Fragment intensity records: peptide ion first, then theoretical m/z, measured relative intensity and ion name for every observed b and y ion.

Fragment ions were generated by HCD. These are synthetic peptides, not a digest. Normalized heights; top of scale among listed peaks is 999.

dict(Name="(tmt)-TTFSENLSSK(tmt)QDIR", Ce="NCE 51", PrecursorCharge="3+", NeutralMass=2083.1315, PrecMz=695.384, peaks=[(175.119,999,"y1"),(288.203,909,"y2"),(432.266,430,"b2"),(331.218,370,"b1"),(579.334,240,"b3"),(666.366,200,"b4"),(795.409,150,"b5"),(909.452,120,"b6"),(403.230,50,"y3"),(531.289,30,"y4"),(1062.610,30,"y7"),(1022.536,20,"b7")])

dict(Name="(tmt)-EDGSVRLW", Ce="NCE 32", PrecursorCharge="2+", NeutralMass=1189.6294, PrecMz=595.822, peaks=[(437.235,999,"b6 2+"),(717.404,999,"y6"),(474.240,549,"b2"),(618.293,370,"b4"),(832.431,290,"y7"),(205.097,240,"y1"),(493.777,240,"b7 2+"),(359.213,120,"b1"),(318.181,110,"y2"),(531.261,40,"b3")])

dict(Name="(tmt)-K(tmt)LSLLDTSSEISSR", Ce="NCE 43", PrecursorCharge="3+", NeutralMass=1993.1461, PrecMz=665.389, peaks=[(394.276,999,"b3 2+"),(564.873,839,"b6 2+"),(175.119,420,"y1"),(866.421,390,"y8"),(450.818,380,"b4 2+"),(462.267,310,"y4"),(294.218,290,"b1 2+"),(350.760,280,"b2 2+"),(981.448,170,"y9"),(507.360,160,"b5 2+"),(615.397,160,"b7 2+"),(765.374,140,"y7"),(349.183,120,"y3"),(587.428,120,"b1"),(658.913,120,"b8 2+"),(678.342,110,"y6"),(262.151,80,"y2"),(1094.532,80,"y10"),(787.544,70,"b3"),(702.429,60,"b9 2+"),(766.950,60,"b10 2+"),(591.310,50,"y5"),(900.628,50,"b4"),(1294.649,50,"y12"),(700.512,40,"b2"),(910.524,30,"b13 2+"),(1128.739,30,"b6"),(1207.616,30,"y11"),(1407.733,30,"y13")])

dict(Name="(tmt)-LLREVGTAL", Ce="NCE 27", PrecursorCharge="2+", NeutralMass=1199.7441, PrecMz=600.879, peaks=[(535.332,999,"b8 2+"),(499.813,350,"b7 2+"),(203.139,240,"y2"),(371.245,210,"b4 2+"),(343.254,160,"b1"),(132.102,100,"y1"),(420.779,60,"b5 2+"),(858.504,60,"y8"),(304.187,40,"y3"),(361.208,40,"y4"),(449.290,30,"b6 2+"),(456.338,30,"b2"),(998.620,30,"b7"),(460.277,20,"y5"),(612.439,20,"b3"),(897.572,10,"b6")])

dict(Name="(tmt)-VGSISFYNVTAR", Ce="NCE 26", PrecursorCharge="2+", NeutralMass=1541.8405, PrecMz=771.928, peaks=[(1214.616,999,"y11"),(329.239,949,"b1"),(175.119,569,"y1"),(957.479,460,"y8"),(586.376,400,"b4"),(473.292,350,"b3"),(820.477,330,"b6"),(1097.583,310,"b8"),(983.540,250,"b7"),(673.408,240,"b5"),(1368.736,240,"b11"),(1196.651,230,"b9"),(386.260,200,"b2"),(1070.563,180,"y9"),(1157.595,180,"y10"),(870.447,150,"y7"),(1297.699,150,"b10"),(723.378,120,"y6"),(246.156,90,"y2"),(347.204,90,"y3"),(560.315,50,"y5"),(446.272,40,"y4")])

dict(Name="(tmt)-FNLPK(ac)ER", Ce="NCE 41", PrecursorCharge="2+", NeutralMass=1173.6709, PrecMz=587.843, peaks=[(175.119,999,"y1"),(491.282,999,"b2"),(604.366,569,"b3"),(377.239,350,"b1"),(571.320,330,"y4"),(798.447,110,"y6"),(684.404,80,"y5"),(304.162,70,"y2"),(701.418,40,"b4")])

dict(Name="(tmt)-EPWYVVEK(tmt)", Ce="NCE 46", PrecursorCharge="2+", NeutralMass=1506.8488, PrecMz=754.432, peaks=[(359.213,999,"b1"),(376.276,509,"y1"),(505.318,350,"y2"),(456.266,330,"b2"),(604.387,310,"y3"),(642.345,280,"b3"),(805.408,190,"b4"),(703.455,170,"y4"),(866.518,90,"y5"),(904.477,50,"b5"),(1149.651,20,"y7"),(1052.598,10,"y6")])

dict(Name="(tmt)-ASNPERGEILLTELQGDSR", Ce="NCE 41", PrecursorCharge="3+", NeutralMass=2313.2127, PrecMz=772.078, peaks=[(262.151,999,"y2"),(820.446,290,"b13 2+"),(175.119,250,"y1"),(502.282,220,"b3"),(648.859,210,"b10 2+"),(535.775,190,"b8 2+"),(1018.516,150,"y9"),(675.342,140,"y6"),(705.401,140,"b11 2+"),(728.378,120,"b5"),(905.432,120,"y8"),(301.207,110,"b1"),(755.925,110,"b12 2+"),(1131.600,100,"y10"),(592.317,90,"b9 2+"),(804.385,80,"y7"),(1070.543,80,"b8"),(388.239,50,"b2"),(1027.042,50,"b17 2+"),(442.743,40,"b6 2+"),(876.988,40,"b14 2+"),(906.976,40,"y16 2+"),(1244.684,40,"y11"),(1430.749,40,"y13"),(562.258,30,"y5"),(969.528,30,"b16 2+")])

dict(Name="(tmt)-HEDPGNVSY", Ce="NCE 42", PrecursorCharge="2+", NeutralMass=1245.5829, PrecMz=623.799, peaks=[(611.299,999,"b3"),(879.416,190,"b6"),(367.229,150,"b1"),(765.373,150,"b5"),(496.272,140,"b2"),(182.081,130,"y1"),(383.190,100,"b5 2+"),(354.679,50,"b4 2+"),(440.212,40,"b6 2+"),(368.182,20,"y3"),(708.351,20,"b4")])

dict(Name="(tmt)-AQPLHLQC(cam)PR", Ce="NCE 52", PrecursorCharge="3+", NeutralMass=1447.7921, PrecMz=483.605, peaks=[(429.266,999,"b2"),(301.207,609,"b1"),(175.119,160,"y1"),(272.172,110,"y2"),(526.319,80,"b3"),(639.403,70,"b4"),(673.345,70,"y5"),(560.261,50,"y4"),(432.202,40,"y3"),(810.404,20,"y6")])

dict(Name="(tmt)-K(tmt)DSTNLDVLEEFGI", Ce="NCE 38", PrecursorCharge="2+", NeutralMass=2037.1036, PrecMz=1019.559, peaks=[(616.848,999,"b7 2+"),(666.382,400,"b8 2+"),(722.924,180,"b9 2+"),(787.445,160,"b10 2+"),(1232.689,90,"b7"),(851.967,80,"b11 2+"),(702.455,40,"b2"),(189.123,30,"y2"),(1004.578,30,"b5"),(1331.757,30,"b8"),(336.192,20,"y3"),(587.428,20,"b1"),(1117.662,10,"b6"),(1444.841,10,"b9")])